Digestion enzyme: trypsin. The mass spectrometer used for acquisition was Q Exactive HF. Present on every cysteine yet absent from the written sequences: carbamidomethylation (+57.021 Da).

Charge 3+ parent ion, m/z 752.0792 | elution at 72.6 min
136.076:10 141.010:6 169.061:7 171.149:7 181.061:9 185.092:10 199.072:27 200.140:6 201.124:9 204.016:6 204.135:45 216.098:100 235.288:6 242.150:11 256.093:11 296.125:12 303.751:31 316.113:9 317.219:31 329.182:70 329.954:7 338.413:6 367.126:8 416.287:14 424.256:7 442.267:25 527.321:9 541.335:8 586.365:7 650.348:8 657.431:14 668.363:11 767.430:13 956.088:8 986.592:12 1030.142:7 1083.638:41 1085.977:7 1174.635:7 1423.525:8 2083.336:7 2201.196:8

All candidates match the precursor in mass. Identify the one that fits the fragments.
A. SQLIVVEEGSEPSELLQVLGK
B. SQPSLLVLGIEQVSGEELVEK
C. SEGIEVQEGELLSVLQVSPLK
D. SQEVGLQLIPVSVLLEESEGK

Select A (SQLIVVEEGSEPSELLQVLGK). Matching the b and y ions to the spectrum gives 10 for A, 1 for B, 0 for C and 2 for D.

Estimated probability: 0.99
Annotated peaks:
| m/z | ion |
|---|---|
| 185.092 | internal PS |
| 199.072 | b2-NH3 |
| 204.135 | y2 |
| 216.098 | b2 |
| 242.150 | internal QL |
| 316.113 | internal EEG |
| 317.219 | y3 |
| 329.182 | b3 |
| 416.287 | y4 |
| 424.256 | b4-H2O |
| 442.267 | b4 |
| 527.321 | y5-NH3 |
| 541.335 | b5 |
| 657.431 | y6 |
| 668.363 | internal PSELLQ |
| 986.592 | y9 |
| 1083.638 | y10 |